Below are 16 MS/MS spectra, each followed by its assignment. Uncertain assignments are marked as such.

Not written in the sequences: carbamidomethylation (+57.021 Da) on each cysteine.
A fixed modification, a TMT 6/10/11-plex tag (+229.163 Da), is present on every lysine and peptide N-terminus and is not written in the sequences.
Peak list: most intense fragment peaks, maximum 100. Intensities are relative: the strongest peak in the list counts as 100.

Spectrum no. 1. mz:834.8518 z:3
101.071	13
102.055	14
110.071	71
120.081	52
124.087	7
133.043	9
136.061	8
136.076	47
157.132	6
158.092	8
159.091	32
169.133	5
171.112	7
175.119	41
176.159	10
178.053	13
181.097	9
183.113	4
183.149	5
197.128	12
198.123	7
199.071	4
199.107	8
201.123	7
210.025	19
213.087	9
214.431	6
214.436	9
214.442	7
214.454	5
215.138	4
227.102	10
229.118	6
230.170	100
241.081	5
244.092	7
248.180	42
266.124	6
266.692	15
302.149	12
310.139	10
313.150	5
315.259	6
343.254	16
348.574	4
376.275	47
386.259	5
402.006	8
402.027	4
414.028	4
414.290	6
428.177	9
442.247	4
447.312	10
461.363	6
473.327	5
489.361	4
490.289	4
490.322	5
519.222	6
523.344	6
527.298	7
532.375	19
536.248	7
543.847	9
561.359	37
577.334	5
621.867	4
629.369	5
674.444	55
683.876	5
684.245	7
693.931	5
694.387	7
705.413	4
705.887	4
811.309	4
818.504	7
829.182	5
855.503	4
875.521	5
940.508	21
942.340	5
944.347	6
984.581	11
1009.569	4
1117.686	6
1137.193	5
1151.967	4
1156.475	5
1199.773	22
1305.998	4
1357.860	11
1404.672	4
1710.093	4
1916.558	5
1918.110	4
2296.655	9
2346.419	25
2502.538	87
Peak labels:
* 102.055 = immonium E
* 120.081 = immonium F
* 158.092 = y1-NH3
* 159.091 = immonium W
* 175.119 = y1
* 230.170 = tag ion
* 266.692 = y2²⁺
* 315.259 = a1
* 343.254 = b1
* 532.375 = y2
* 543.847 = b6²⁺
* 829.182 = precursor-NH3³⁺
* 1117.686 = y7
* 1199.773 = b7
* 2502.538 = precursor
Top candidate: IGIKESLWPFLIDKR - 90%

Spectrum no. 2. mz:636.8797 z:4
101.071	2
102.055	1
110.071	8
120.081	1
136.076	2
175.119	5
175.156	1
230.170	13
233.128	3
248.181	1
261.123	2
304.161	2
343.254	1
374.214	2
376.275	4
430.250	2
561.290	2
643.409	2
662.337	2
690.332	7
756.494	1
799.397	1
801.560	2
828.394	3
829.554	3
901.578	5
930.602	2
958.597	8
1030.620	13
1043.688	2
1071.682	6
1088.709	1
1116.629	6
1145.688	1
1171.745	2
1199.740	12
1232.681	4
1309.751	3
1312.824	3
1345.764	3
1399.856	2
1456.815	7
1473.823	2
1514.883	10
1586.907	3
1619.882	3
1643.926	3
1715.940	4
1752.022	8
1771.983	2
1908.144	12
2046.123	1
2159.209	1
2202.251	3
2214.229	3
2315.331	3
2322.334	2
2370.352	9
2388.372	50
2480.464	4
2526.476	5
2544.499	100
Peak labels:
* 101.071 = immonium Q
* 102.055 = immonium E
* 175.119 = y1
* 230.170 = tag ion
* 343.254 = b1
* 643.409 = y3-NH3
* 756.494 = y4-NH3
* 801.560 = a3
* 829.554 = b3
* 901.578 = y5
* 930.602 = a4
* 958.597 = b4
* 1030.620 = y6
* 1043.688 = a5
* 1071.682 = b5
* 1171.745 = a6
* 1199.740 = b6
* 1232.681 = y8
* 1312.824 = b7
* 1345.764 = y9
* 1399.856 = b8
* 1473.823 = y10
* 1514.883 = b9
* 1586.907 = y11
* 1643.926 = b10
* 1715.940 = y12
* 1771.983 = b11
* 2202.251 = y14
* 2544.499 = precursor
Top candidate: LKEELQLSDEQLQKR - 99%

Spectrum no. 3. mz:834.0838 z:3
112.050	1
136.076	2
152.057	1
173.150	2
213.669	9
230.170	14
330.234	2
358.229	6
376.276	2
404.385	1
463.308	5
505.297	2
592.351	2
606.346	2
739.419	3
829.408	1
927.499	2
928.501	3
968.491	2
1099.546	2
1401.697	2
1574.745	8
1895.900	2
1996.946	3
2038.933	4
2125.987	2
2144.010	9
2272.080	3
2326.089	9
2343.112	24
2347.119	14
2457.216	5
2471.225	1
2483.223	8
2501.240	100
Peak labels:
* 136.076 = immonium Y
* 230.170 = tag ion
* 330.234 = a1
* 358.229 = b1
* 376.276 = y1
* 463.308 = y2
* 505.297 = b2
* 592.351 = y3
* 606.346 = b3
* 739.419 = y4
* 927.499 = y6
* 928.501 = y6 13C
* 968.491 = b7
* 1099.546 = y8
* 1401.697 = b10
* 2125.987 = y17-NH3
Top candidate: QFTSSTSYNRGDSTFESK - 90%

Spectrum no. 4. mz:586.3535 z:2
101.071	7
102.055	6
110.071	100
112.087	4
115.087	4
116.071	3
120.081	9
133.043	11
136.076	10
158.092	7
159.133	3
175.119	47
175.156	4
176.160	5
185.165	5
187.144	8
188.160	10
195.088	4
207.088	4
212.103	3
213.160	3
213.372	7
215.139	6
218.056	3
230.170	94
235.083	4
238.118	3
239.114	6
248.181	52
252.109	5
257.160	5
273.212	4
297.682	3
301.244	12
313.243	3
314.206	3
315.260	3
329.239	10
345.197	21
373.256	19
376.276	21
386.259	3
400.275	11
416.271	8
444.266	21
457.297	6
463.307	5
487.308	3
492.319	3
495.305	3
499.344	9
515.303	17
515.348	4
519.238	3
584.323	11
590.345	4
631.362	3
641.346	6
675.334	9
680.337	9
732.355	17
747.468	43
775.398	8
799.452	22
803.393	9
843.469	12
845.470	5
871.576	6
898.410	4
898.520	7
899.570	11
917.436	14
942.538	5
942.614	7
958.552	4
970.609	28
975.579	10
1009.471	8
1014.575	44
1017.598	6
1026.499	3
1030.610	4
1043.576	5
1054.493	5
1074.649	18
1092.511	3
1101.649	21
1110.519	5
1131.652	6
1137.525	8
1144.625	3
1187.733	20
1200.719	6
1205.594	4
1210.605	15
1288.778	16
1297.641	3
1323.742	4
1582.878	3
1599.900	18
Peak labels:
* 101.071 = immonium Q
* 112.087 = immonium R-NH3
* 158.092 = y1-NH3
* 175.119 = y1
* 230.170 = tag ion
* 257.160 = y2-NH3
* 301.244 = a1
* 329.239 = b1
* 373.256 = y3
* 400.275 = b2
* 499.344 = b3
* 799.452 = b6
* 843.469 = y8
* 898.520 = b7
Top candidate: VAVQGDVVR - 90%

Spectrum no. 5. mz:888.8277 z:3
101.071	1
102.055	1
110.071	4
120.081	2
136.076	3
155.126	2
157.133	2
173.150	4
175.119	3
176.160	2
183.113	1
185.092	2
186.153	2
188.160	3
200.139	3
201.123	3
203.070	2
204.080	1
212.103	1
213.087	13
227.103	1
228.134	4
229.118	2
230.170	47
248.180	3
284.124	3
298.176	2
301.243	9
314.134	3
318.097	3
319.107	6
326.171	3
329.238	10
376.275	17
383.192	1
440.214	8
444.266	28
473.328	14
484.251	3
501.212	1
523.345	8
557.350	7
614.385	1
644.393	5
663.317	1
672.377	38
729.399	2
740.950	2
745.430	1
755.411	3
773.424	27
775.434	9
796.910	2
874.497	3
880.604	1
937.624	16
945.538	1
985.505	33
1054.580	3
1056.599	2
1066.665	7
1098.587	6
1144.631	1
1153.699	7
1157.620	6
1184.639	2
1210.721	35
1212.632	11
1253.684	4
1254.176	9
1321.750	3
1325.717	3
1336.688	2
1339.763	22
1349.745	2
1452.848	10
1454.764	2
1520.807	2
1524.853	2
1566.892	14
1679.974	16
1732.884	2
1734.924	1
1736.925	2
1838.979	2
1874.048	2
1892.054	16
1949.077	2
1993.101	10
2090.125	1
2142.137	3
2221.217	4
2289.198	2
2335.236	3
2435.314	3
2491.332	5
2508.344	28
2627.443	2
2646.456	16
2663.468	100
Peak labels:
* 102.055 = immonium E
* 120.081 = immonium F
* 185.092 = int PD-CO
* 200.139 = int IN-CO
* 201.123 = int DI-CO
* 213.087 = int PD
* 228.134 = int IN
* 229.118 = int DI
* 230.170 = tag ion
* 301.243 = a1
* 314.134 = int DTP
* 326.171 = int PDI
* 329.238 = b1
* 376.275 = y1
* 440.214 = int PDIN
* 444.266 = b2
* 523.345 = y2
* 557.350 = b3
* 672.377 = b4
* 745.430 = a5
* 755.411 = b5-H2O
* 773.424 = b5
* 775.434 = y10-NH3²⁺
* 880.604 = y3
* 937.624 = y4
* 985.505 = b7
* 1066.665 = y5
* 1098.587 = b8
* 1153.699 = y6
* 1184.639 = a9
* 1210.721 = y7
* 1212.632 = b9
* 1321.750 = y8-H2O
* 1325.717 = b10
* 1339.763 = y8
* 1452.848 = y9
* 1454.764 = b11
* 1566.892 = y10
* 1679.974 = y11
* 1874.048 = y13-H2O
* 1892.054 = y13
* 1993.101 = y14
* 2090.125 = y15-H2O
* 2142.137 = b16
* 2221.217 = y16
* 2289.198 = b17
Top candidate: VDIDTPDINIEGSEGKFK - 99%

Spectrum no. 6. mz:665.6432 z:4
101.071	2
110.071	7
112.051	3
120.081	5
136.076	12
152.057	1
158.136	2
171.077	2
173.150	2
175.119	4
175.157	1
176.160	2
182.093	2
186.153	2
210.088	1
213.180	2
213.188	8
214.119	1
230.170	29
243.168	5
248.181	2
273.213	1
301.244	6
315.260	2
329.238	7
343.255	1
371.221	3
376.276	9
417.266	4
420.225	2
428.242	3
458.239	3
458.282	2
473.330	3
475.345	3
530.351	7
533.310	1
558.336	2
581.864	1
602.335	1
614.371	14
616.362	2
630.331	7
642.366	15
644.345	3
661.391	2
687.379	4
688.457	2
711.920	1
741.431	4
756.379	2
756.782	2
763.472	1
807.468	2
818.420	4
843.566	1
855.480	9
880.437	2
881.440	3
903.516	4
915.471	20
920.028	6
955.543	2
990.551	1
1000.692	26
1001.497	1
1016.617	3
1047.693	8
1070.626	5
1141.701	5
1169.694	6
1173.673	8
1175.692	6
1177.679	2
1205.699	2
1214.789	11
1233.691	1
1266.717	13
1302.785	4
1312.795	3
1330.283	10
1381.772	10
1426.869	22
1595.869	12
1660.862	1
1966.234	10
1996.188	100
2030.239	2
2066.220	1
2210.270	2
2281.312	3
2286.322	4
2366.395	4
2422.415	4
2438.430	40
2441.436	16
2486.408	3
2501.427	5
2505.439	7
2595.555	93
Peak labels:
* 230.170 = tag ion
* 301.244 = a1
* 329.238 = b1
* 376.276 = y1
* 458.282 = b2
* 473.330 = y2
* 530.351 = y3
* 602.335 = a4
* 630.331 = b4
* 661.391 = precursor-NH3⁴⁺
* 763.472 = y10²⁺
* 1000.692 = y5
* 1070.626 = b6-CH4SO
* 1169.694 = b7-CH4SO
* 1205.699 = a7
* 1214.789 = y7
* 1233.691 = b7
* 1312.795 = y8-NH3
* 1330.283 = precursor²⁺
* 1381.772 = b9-CH4SO
* 1426.869 = y9
* 1595.869 = b11-CH4SO
* 1966.234 = y12-CH4SO
* 2030.239 = y12
* 2066.220 = b13-CH4SO
Top candidate: VEGDM(+15.99)KVPDVDIKGPK - 99%

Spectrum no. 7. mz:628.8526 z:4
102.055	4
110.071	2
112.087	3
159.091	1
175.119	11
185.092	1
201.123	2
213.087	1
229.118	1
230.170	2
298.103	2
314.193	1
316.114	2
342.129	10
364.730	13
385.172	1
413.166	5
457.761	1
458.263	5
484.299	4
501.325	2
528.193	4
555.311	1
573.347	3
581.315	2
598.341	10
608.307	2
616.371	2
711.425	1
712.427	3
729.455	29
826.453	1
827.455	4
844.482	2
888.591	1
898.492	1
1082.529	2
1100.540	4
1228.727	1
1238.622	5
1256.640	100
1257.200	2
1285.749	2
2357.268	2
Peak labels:
* 102.055 = immonium E
* 112.087 = immonium R-NH3
* 175.119 = y1
* 230.170 = tag ion
* 314.193 = y2-NH3
* 573.347 = y4
* 888.591 = b4
* 1228.727 = b7
* 1285.749 = b8
Top candidate: LKTSPNEGLSGNPADLERR - 90%

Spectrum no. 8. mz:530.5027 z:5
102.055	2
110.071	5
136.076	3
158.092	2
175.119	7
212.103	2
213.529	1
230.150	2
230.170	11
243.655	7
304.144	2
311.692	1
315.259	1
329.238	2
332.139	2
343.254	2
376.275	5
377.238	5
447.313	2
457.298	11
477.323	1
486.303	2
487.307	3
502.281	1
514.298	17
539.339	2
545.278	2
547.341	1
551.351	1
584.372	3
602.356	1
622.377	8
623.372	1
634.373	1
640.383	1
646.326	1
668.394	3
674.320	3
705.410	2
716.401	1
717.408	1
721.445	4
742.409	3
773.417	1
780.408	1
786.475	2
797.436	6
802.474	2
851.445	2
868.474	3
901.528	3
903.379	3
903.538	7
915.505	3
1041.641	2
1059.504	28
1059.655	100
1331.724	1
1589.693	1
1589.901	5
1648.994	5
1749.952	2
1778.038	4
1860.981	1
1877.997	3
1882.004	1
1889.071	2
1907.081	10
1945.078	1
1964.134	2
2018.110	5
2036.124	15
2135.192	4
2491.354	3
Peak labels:
* 102.055 = immonium E
* 110.071 = immonium H
* 230.170 = tag ion
* 376.275 = y1
* 377.238 = b1
* 486.303 = a2
* 514.298 = b2
* 547.341 = y3
* 634.373 = y4
* 705.410 = y5
* 742.409 = b4
* 1648.994 = y10
* 1778.038 = y11
* 1889.071 = y12-H2O
* 1907.081 = y12
* 2018.110 = y13-H2O
* 2036.124 = y13
* 2135.192 = y14
Top candidate: FHVEEEGKGKDASGNK - 99%

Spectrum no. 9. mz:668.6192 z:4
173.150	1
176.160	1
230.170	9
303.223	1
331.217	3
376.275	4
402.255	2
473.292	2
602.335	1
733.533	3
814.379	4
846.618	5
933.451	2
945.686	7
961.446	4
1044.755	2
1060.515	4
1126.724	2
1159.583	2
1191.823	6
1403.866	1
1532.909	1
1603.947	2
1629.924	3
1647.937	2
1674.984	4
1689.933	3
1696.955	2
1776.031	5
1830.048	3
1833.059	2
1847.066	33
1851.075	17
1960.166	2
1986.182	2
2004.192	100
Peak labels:
* 230.170 = tag ion
* 303.223 = a1
* 331.217 = b1
* 1126.724 = b6
* 1403.866 = b9-H2O
* 1830.048 = b13-NH3
* 1847.066 = b13
Top candidate: TLEPVKPPTVPNDYMTSPAR - 60%

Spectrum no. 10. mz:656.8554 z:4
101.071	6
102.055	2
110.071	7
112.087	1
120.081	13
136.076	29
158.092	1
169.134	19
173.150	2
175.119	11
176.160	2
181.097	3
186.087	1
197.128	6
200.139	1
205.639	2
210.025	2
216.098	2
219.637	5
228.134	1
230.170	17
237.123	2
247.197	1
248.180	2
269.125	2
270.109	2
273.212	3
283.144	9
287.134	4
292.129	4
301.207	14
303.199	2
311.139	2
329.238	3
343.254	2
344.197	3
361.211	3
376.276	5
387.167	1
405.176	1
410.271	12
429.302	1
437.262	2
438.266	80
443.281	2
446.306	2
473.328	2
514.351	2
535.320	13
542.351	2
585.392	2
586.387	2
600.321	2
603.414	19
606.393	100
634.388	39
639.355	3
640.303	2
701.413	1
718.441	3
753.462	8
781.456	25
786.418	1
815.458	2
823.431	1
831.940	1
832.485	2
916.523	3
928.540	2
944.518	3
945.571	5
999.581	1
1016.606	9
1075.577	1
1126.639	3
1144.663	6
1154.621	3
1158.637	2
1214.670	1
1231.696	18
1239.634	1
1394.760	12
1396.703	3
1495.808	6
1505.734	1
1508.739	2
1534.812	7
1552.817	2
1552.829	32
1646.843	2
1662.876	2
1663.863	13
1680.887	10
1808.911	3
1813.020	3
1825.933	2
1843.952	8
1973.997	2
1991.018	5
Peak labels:
* 101.071 = immonium Q
* 110.071 = immonium H
* 112.087 = immonium R-NH3
* 120.081 = immonium F
* 136.076 = immonium Y
* 158.092 = y1-NH3
* 169.134 = int PV-CO
* 175.119 = y1
* 186.087 = int QG
* 197.128 = int PV
* 200.139 = int LN-CO
* 216.098 = int SQ
* 219.637 = b2²⁺
* 228.134 = int LN
* 230.170 = tag ion
* 269.125 = int QGT-H2O
* 273.212 = a1
* 283.144 = int FY-CO
* 287.134 = int QGT
* 292.129 = int YQ
* 301.207 = b1
* 311.139 = int FY
* 344.197 = int PVF
* 410.271 = a2
* 429.302 = int AK
* 438.266 = b2
* 535.320 = b3
* 586.387 = y3-NH3
* 603.414 = y3
* 606.393 = a4
* 634.388 = b4
* 701.413 = y4-NH3
* 718.441 = y4
* 753.462 = a5
* 781.456 = b5
* 815.458 = y5-NH3
* 831.940 = y13-H2O²⁺
* 832.485 = y5
* 916.523 = a6
* 928.540 = y6-NH3
* 944.518 = b6
* 945.571 = y6
* 999.581 = y7-NH3
* 1016.606 = y7
* 1144.663 = y8
* 1214.670 = y9-NH3
* 1231.696 = y9
* 1394.760 = y10
* 1495.808 = y11
* 1534.812 = y12-H2O
* 1552.829 = y12
* 1662.876 = y13-H2O
* 1663.863 = y13-NH3
* 1680.887 = y13
* 1825.933 = y14-H2O
* 1843.952 = y14
* 1973.997 = y15-NH3
* 1991.018 = y15
Top candidate: AHPVFYQGTYSQALNDAKR - 99%

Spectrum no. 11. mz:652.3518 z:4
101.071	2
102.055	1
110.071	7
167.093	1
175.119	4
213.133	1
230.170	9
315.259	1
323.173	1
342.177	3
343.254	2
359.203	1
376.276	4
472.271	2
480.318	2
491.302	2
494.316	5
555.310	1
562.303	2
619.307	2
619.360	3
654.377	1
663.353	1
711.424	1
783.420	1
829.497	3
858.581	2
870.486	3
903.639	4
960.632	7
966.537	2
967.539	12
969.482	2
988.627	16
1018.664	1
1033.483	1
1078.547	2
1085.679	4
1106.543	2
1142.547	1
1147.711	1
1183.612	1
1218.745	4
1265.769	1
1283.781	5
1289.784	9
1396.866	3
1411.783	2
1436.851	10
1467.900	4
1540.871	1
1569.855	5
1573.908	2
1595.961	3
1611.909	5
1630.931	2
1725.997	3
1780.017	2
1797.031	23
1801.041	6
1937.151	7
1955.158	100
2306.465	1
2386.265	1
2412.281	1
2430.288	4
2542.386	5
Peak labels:
* 102.055 = immonium E
* 110.071 = immonium H
* 230.170 = tag ion
* 376.276 = y1
* 472.271 = b3
* 555.310 = b4-CH4SO
* 619.307 = b4
* 654.377 = b5-CH4SO
* 783.420 = b6-CH4SO
* 903.639 = y4
* 969.482 = b8-CH4SO
* 1018.664 = y5
* 1033.483 = b8
* 1106.543 = b9-CH4SO
* 1147.711 = y6
* 1218.745 = y7
* 1289.784 = y8
* 1436.851 = y9
* 1573.908 = y10
* 1630.931 = y11
Top candidate: GNAM(+15.99)VEEGHFAAEDVKAK - 90%

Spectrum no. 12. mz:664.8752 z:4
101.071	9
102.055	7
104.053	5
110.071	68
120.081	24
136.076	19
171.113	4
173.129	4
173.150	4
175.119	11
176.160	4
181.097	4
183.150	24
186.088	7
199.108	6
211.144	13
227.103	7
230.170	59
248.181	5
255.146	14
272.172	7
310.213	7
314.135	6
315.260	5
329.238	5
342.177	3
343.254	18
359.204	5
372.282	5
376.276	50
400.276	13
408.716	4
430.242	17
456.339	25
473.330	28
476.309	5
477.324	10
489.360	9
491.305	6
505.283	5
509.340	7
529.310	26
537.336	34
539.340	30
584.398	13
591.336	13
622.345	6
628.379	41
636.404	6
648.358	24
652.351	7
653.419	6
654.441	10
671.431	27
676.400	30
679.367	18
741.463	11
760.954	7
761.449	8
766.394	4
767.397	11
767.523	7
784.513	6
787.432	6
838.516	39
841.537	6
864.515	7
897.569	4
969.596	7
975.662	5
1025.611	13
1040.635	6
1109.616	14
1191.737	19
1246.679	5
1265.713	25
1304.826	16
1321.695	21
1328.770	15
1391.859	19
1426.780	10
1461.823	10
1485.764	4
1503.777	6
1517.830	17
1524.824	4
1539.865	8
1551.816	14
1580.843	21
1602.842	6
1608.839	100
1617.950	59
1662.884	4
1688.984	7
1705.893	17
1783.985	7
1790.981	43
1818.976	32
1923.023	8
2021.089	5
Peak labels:
* 102.055 = immonium E
* 110.071 = immonium H
* 175.119 = y1
* 230.170 = tag ion
* 255.146 = y2-NH3
* 272.172 = y2
* 310.213 = int PIV
* 342.177 = y3-NH3
* 359.204 = y3
* 372.282 = a2
* 400.276 = b2
* 430.242 = y4
* 476.309 = y9²⁺
* 509.340 = a3
* 529.310 = y5
* 537.336 = b3
* 628.379 = y6
* 636.404 = b4
* 741.463 = y7
* 838.516 = y8
* 864.515 = b6
* 1265.713 = y12
* 1551.816 = b11
* 1580.843 = a12
* 1608.839 = b12
* 1705.893 = b13
* 1790.981 = a14
* 1818.976 = b14
* 2021.089 = y18
Top candidate: GLHVVEIREECGPLPIVVASPR - 98%

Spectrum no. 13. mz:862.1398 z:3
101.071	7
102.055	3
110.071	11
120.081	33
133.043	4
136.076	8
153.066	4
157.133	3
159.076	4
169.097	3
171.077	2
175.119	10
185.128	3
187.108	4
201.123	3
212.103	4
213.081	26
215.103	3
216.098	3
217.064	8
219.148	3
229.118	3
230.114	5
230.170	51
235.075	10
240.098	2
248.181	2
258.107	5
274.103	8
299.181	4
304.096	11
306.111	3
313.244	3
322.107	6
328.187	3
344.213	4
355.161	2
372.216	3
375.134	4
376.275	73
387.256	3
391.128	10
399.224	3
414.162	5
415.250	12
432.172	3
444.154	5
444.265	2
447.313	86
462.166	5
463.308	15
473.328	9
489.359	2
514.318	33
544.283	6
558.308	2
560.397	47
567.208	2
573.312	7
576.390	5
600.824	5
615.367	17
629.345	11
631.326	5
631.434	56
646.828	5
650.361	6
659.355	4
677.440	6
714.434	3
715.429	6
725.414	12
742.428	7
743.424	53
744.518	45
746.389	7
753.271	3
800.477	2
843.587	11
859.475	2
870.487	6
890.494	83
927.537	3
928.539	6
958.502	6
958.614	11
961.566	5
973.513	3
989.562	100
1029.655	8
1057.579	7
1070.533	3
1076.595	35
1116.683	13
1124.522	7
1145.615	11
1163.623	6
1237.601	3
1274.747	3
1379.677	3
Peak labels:
* 101.071 = immonium Q
* 120.081 = immonium F
* 157.133 = int LA-CO
* 159.076 = int SA
* 169.097 = int VS-H2O
* 185.128 = int LA
* 187.108 = int VS
* 201.123 = int VT
* 212.103 = int TQ-H2O
* 215.103 = int DV
* 217.064 = int SM(+15.99)-H2O
* 230.114 = int TQ
* 230.170 = tag ion
* 235.075 = int SM(+15.99)
* 274.103 = int SAD
* 304.096 = int SSM(+15.99)-H2O
* 306.111 = int M(+15.99)SA
* 322.107 = int SSM(+15.99)
* 328.187 = int DVL
* 344.213 = b1
* 376.275 = y1
* 387.256 = a2
* 399.224 = int ADVL
* 415.250 = b2
* 447.313 = y2
* 514.318 = b3
* 560.397 = y3
* 615.367 = b4
* 631.434 = y4
* 715.429 = a5
* 725.414 = b5-H2O
* 743.424 = b5
* 744.518 = y5
* 843.587 = y6
* 890.494 = b6
* 958.614 = y7
* 961.566 = a7
* 989.562 = b7
* 1029.655 = y8
* 1076.595 = b8
* 1116.683 = y9
* 1145.615 = b9-H2O
* 1163.623 = b9
* 1274.747 = y11
* 1379.677 = b11-H2O
Top candidate: NAVTQFVSSM(+15.99)SASADVLALAK - 99%

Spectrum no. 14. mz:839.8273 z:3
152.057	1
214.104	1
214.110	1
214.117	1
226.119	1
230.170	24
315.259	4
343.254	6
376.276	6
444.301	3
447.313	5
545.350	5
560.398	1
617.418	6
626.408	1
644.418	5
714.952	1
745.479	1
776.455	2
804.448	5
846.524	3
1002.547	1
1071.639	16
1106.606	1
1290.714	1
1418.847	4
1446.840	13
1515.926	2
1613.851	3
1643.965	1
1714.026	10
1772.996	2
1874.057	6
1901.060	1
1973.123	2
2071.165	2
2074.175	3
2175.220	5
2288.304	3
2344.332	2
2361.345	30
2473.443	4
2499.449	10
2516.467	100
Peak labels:
* 230.170 = tag ion
* 315.259 = a1
* 343.254 = b1
* 376.276 = y1
* 444.301 = b2
* 447.313 = y2
* 545.350 = b3
* 560.398 = y3
* 617.418 = y4
* 626.408 = b4-H2O
* 644.418 = b4
* 714.952 = y9²⁺
* 745.479 = y5
* 776.455 = a5
* 804.448 = b5
* 846.524 = y6
* 1002.547 = b7
* 1071.639 = y8
* 1418.847 = a9
* 1446.840 = b9
* 1515.926 = y10
* 1714.026 = y12
* 1772.996 = b12
* 1874.057 = y13
* 1901.060 = b13
* 1973.123 = y14
* 2071.165 = b15
* 2074.175 = y15
* 2175.220 = y16
Top candidate: LTTVCPTSKPQTQGLAK - 99%

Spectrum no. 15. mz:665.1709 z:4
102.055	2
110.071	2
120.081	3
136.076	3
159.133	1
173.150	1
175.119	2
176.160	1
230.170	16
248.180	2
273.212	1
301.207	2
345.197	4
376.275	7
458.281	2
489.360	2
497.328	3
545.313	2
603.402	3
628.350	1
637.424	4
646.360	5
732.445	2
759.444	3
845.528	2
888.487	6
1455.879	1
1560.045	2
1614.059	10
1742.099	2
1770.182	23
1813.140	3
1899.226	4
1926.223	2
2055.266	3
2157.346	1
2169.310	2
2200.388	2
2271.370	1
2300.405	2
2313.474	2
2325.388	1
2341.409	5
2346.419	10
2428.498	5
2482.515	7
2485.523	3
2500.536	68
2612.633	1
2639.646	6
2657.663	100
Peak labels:
* 102.055 = immonium E
* 230.170 = tag ion
* 345.197 = b1
* 376.275 = y1
* 458.281 = b2
* 489.360 = y2
* 545.313 = b3
* 603.402 = y3
* 628.350 = b4-H2O
* 646.360 = b4
* 732.445 = y4
* 759.444 = b5
* 845.528 = y5
* 888.487 = b6
* 1455.879 = b9
* 1560.045 = y7
* 1770.182 = y9
* 1813.140 = b10
* 1899.226 = y10
* 1926.223 = b11
* 2055.266 = b12
* 2169.310 = b13
* 2200.388 = y13
* 2313.474 = y14
* 2657.663 = precursor
Top candidate: DLSTIEPLKKLENLK - 99%

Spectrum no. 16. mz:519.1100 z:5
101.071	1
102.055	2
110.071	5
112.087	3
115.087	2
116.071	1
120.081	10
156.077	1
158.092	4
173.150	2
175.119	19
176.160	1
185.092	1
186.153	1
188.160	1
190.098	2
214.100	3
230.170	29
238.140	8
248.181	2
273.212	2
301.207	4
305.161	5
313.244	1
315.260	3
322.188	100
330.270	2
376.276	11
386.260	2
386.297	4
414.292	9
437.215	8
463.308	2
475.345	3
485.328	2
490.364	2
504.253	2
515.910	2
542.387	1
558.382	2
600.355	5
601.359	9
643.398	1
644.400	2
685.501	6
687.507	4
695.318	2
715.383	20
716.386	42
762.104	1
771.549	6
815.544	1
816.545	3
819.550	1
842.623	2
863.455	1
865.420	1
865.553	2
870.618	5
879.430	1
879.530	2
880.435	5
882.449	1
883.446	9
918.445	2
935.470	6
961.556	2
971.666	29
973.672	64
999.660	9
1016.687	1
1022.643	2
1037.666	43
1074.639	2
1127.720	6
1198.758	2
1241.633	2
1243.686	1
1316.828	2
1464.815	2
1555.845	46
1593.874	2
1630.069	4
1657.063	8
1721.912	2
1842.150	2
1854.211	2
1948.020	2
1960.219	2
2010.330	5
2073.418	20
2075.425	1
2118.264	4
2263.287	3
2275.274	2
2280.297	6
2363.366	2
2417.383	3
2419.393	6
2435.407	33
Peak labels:
* 101.071 = immonium Q
* 102.055 = immonium E
* 112.087 = immonium R-NH3
* 120.081 = immonium F
* 158.092 = y1-NH3
* 175.119 = y1
* 230.170 = tag ion
* 238.140 = y4²⁺
* 273.212 = a1
* 301.207 = b1
* 386.297 = a2
* 414.292 = b2
* 771.549 = b3
* 842.623 = a4
* 870.618 = b4
* 918.445 = y8-NH3
* 935.470 = y8
* 971.666 = a5
* 999.660 = b5
* 1127.720 = b6
* 1198.758 = b7
* 1464.815 = y11
* 1657.063 = b9
* 1721.912 = y13
Top candidate: AIKVEQATKPSFESGRR - 99%

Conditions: The sample material stems from Homo sapiens. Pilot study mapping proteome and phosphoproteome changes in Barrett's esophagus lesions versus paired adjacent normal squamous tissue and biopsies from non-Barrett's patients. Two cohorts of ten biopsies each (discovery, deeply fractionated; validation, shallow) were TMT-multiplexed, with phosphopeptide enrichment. Proteins were digested with trypsin. The data come from Q Exactive HF-X. Where isotope peaks gave a fragment's charge, it was converted to its singly charged m/z.